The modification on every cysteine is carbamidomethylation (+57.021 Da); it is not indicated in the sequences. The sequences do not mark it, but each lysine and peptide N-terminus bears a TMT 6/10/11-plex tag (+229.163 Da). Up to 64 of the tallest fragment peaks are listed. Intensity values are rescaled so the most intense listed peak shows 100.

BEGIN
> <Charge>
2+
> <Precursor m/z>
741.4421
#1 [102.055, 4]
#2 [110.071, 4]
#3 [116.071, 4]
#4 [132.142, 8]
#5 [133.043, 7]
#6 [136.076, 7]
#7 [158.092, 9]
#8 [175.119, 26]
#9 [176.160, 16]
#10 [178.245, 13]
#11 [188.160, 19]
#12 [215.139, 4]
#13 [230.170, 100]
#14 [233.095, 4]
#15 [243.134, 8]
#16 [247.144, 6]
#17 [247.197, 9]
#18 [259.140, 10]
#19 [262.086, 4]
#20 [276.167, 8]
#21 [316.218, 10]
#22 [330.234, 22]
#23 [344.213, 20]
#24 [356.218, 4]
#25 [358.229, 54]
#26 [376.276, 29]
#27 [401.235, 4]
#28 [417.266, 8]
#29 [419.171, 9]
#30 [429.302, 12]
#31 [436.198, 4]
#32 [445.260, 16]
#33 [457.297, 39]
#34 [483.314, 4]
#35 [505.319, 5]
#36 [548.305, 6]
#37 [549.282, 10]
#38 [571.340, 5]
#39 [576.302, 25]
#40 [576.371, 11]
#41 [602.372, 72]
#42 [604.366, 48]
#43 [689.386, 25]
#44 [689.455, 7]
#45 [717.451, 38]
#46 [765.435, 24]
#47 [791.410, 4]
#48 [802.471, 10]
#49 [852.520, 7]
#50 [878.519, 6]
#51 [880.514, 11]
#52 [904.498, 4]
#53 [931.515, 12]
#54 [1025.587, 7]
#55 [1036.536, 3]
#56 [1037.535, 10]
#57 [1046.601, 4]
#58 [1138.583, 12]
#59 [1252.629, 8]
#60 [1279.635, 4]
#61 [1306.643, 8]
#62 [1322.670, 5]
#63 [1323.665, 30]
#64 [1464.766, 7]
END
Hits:
1. QVFLYPEK | 99%
Chemical formula: C66[13C]8H114N12[15N]2O17 | Precursor mass error: +0.1 ppm | Matched intensity: 55% | From protein: Apolipoprotein B-100 (APOB, P04114) | Location: 140-147 | Species: Homo sapiens | Precursor neutral mass: 1480.870 Da | Order taken from the database: none
Annotation: y1 at 376.276 | y2 at 505.319 | y3 at 602.372 | y4 at 765.435 | y5 at 878.519 | y6 at 1025.587 | b1 at 358.229 | b2 at 457.297 | b3 at 604.366 | b4 at 717.451 | b5 at 880.514 | a1 at 330.234 | a2 at 429.302 | a3 at 576.371 | a4 at 689.455 | a5 at 852.520 | int VF at 247.144 | E immonium at 102.055 | Y immonium at 136.076 | intact tag at 230.170

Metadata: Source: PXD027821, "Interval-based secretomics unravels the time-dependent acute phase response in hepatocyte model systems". Origin (species): Homo sapiens. Recorded for this sample: material: secretome (cell culture supernatant). Proteins were cut into peptides with trypsin. The experiment used Q Exactive as its mass spectrometer.